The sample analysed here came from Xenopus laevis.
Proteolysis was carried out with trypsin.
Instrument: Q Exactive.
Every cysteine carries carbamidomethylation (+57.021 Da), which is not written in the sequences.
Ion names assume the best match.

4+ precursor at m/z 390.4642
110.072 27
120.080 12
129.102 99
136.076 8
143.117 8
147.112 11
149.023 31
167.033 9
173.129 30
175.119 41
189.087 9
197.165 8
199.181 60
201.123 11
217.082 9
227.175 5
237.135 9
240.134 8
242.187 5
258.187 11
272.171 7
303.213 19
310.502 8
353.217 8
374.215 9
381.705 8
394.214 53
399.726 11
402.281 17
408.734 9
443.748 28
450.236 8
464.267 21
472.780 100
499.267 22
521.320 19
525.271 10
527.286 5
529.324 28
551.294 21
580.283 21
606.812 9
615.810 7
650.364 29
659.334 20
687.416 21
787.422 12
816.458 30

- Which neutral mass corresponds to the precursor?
  (m/z − 1.00728) × 4 = 1557.828 Da.

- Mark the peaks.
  {"y1": 175.119, "y2": 303.213, "y4": 521.320, "y5": 650.364, "y6": 787.422, "y6^2+": 394.214, "y7^2+": 443.748, "y9^2+": 551.294, "y10^2+": 615.810, "y11^2+": 659.334, "b2": 242.187, "y8-NH3^2+": 499.267, "y10-H2O^2+": 606.812, "b5-H2O": 527.286, "immonium H": 110.072, "immonium F": 120.080}

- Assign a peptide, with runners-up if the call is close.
  KLSESQVHEAFKR
Match probability: 99%